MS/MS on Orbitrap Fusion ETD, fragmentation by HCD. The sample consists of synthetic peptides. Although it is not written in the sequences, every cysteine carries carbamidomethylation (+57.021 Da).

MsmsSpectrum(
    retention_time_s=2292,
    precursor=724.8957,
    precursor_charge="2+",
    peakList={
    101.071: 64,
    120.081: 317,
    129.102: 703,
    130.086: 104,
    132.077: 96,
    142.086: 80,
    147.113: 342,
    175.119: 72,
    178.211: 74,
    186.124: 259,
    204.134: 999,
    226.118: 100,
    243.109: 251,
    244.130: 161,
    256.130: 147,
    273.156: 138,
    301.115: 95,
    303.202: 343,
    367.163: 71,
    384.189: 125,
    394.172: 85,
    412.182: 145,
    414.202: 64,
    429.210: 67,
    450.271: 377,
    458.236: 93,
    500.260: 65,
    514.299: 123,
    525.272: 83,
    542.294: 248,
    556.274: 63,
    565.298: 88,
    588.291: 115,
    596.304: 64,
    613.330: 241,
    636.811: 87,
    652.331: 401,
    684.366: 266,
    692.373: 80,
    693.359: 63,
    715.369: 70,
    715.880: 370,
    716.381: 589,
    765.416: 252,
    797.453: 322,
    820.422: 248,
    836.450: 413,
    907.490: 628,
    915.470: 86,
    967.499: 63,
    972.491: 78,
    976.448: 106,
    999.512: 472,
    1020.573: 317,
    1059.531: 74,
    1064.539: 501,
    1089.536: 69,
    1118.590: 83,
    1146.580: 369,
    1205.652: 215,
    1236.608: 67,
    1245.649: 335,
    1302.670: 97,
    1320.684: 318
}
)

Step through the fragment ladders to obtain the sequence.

Precursor record: m/z 724.8957 | charge 2+ | neutral mass 1447.777 Da.

y series, reading in from the C-terminus, initial value water plus a proton (19.018):
y1 147.113: +128.095 = K
y2 204.134: +57.021 = G
y3 303.202: +99.068 = V
y4 450.271: +147.069 = F
y5 565.298: +115.027 = D
y6 652.331: +87.033 = S
y7 765.416: +113.085 = L/I
y8 836.450: +71.034 = A
y9 907.490: +71.040 = A
y10 1020.573: +113.083 = L/I
y12 1205.652: +185.079 = a gap that could be A + N, or G + Q
y13 1320.684: +115.032 = tentatively D
Beyond the last y ion, up to the whole peptide (MH+): 128.10 = K

b ions: N-terminus first, starting mass one proton (1.007):
b2 244.130: +243.123 = a gap that could be D + K, or R + S
b4 429.210: +185.080 = a gap that could be A + N, or G + Q
b5 542.294: +113.084 = L/I
b6 613.330: +71.036 = A
b7 684.366: +71.036 = A
b8 797.453: +113.087 = L/I
b10 999.512: +202.059 = a gap that could be A + M, or D + S
b11 1146.580: +147.068 = F
b12 1245.649: +99.069 = V
b13 1302.670: +57.021 = G
From the last b ion to the whole peptide (MH+, less water): 128.10 = K

What the steps support is K<gap 115.032><gap 185.080>LAALSDFVGK; they leave the rest open. L is written for L/I.

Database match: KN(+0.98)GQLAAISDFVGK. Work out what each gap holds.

- N(+0.98): calculated 115.027, observed 115.032
- GQ: calculated 185.080, observed 185.080
Calculated mass 1447.767 Da; observed 1447.777 Da.

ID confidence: highly likely
Annotated peaks:
y_2	204.134
y_1-H2O	129.102
y_9	907.490
p-NH3++	716.381
b_10	999.512
y_8	836.450
y_6	652.331
y_4	450.271
p-H2O++	715.880
b_11	1146.580
y_3	303.202
y_1	147.113
b_12	1245.649
b_8	797.453
y_13	1320.684
immonium F	120.081
y_10	1020.573
b_7	684.366
y_2-H2O	186.124
y_7	765.416
b_5	542.294
b_6	613.330
y_12	1205.652
b_2	244.130
b_4-NH3	412.182
a_3	273.156
a_5	514.299
y_1-NH3	130.086
b_2-H2O	226.118
b_13	1302.670
int. N(+0.98)GQ	301.115
y_5	565.298
a_11	1118.590
b_5-NH3	525.272
b_4	429.210
b_10++	500.260
b_6-NH3	596.304
int. N(+0.98)GQL	414.202
immonium Q	101.071